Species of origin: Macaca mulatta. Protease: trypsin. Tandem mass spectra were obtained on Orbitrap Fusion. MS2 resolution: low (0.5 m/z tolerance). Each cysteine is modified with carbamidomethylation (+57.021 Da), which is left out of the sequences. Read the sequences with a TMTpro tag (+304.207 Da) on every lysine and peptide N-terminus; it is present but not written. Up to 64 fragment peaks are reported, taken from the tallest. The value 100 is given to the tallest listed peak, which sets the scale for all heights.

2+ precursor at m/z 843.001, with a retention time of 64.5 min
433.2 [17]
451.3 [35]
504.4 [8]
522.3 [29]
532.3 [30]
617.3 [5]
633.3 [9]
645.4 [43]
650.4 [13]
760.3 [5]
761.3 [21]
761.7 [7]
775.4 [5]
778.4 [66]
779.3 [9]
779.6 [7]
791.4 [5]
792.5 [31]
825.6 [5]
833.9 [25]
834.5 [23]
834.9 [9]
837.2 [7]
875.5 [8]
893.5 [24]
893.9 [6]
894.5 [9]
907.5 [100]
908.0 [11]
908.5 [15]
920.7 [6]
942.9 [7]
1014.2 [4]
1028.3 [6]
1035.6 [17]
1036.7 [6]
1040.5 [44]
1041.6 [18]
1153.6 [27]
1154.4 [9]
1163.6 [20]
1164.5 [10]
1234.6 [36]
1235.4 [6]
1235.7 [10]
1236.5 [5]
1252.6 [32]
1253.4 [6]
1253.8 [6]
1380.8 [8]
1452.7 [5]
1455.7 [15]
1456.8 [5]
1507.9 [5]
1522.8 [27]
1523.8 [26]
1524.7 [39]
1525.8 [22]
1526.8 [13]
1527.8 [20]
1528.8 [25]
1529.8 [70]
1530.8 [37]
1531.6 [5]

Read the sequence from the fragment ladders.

The precursor ion (m/z 843.001, charge 2+) has a neutral mass of 1683.987 Da.

For the y series, read from the C-terminus and start from water plus a proton (19.018):
y1 451.3: +432.3 = K(+304.21)
y2 522.3: +71.0 = A
y3 650.4: +128.1 = Q
y4 778.4: +128.0 = Q
y5 893.5: +115.1 = D
y6 1040.5: +147.0 = F
y7 1153.6: +113.1 = L/I
y8 1252.6: +99.0 = V
From the final y ion to the full peptide (MH+): 432.4 = Q with the terminal +304.21

b series, reading in from the N-terminus, initial value a proton (1.007):
b1 433.2: +432.2 = Q with the terminal +304.21
b2 532.3: +99.1 = V
b3 645.4: +113.1 = L/I
b4 792.5: +147.1 = F
b5 907.5: +115.0 = D
b6 1035.6: +128.1 = Q
b7 1163.6: +128.0 = Q
b8 1234.6: +71.0 = A
MH+ minus water minus the last b ion: 432.4 = K(+304.21)

The peptide QVLFDQQAK is the match, with a theoretical mass of 1683.981 Da. The masses do not tell L from I, so that choice is not read from the ladders.

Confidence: 99%
Explained peaks: 433.2 = b1 | 451.3 = y1 | 522.3 = y2 | 532.3 = b2 | 617.3 = a3 | 633.3 = y3-17 | 645.4 = b3 | 650.4 = y3 | 761.3 = y4-17 | 775.4 = b4-17 | 778.4 = y4 | 779.3 = y4 isotope | 792.5 = b4 | 833.9 = precursor-18(2+) | 875.5 = y5-18 | 893.5 = y5 | 907.5 = b5 | 1035.6 = b6 | 1036.7 = b6 isotope | 1040.5 = y6 | 1041.6 = y6 isotope | 1153.6 = y7 | 1163.6 = b7 | 1164.5 = b7 isotope | 1234.6 = b8 | 1252.6 = y8